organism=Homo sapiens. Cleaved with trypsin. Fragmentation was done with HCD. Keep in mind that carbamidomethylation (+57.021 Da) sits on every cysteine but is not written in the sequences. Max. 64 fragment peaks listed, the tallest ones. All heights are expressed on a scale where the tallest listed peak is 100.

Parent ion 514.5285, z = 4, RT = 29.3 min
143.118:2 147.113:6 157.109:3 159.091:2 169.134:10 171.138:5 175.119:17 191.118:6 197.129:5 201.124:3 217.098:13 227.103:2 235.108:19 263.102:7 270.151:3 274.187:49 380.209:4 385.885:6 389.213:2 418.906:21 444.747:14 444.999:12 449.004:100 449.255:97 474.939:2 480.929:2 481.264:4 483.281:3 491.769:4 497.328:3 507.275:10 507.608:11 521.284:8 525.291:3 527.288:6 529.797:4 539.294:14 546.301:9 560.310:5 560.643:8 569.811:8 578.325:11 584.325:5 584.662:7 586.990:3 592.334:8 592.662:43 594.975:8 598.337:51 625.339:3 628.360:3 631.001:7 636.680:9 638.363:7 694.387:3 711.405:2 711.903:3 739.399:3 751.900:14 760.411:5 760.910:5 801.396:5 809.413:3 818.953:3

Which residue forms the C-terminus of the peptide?
Arginine, written R.

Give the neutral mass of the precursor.
The m/z less the proton mass (1.00728), all multiplied by 4, is 2054.085 Da.

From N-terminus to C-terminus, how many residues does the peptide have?
17 residues.

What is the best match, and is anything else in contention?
{"FDPVRGEVPPRYPRDVR": "99%"}

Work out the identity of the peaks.
175.119: y(1) | 274.187: y(2) | 389.213: y(3) | 481.264: y(7)++ | 529.797: y(8)++ | 578.325: y(9)++ | 385.885: y(9)+++ | 418.906: y(10)+++ | 480.929: y(12)+++ | 598.337: y(15)+++ | 449.004: y(15)++++ | 636.680: y(16)+++ | 263.102: b(2) | 801.396: b(7) | 157.109: y(1)-H2O | 625.339: y(5)-NH3 | 521.284: y(8)-NH3++ | 569.811: y(9)-NH3++ | 235.108: a(2) | 539.294: PVRGE internal | 638.363: PVRGEV internal | 449.255: y(15)++++ M+1